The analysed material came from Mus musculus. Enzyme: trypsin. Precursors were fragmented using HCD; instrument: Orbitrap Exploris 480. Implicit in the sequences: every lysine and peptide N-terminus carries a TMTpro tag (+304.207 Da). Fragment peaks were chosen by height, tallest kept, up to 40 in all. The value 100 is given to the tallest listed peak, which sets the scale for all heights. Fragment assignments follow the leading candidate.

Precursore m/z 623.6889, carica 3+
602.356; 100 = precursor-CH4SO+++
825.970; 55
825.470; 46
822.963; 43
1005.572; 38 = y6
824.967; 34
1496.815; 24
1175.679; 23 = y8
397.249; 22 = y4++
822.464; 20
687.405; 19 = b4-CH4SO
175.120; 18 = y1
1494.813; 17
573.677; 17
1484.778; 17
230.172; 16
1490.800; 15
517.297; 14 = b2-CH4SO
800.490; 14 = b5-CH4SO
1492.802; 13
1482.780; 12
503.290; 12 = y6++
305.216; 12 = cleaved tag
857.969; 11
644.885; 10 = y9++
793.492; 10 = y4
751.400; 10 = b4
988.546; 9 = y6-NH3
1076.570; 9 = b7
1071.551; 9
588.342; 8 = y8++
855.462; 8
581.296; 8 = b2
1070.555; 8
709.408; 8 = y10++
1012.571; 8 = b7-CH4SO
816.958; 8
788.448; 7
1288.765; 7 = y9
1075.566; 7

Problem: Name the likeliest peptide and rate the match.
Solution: M(ox)EIGLPDEKGR (prob. 99%)

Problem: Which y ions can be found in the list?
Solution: y1, y4, y6, y8, y9 and y10.

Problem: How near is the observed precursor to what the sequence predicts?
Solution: m/z (calc) = 623.6847; error = +6.7 ppm.

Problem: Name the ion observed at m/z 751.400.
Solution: The peak at m/z 751.400 comes from b4, that is, the first 4 residues (MEIG), charge 1+.

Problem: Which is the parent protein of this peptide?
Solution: Vesicle-fusing ATPase (Nsf, P46460), residues 393 to 403.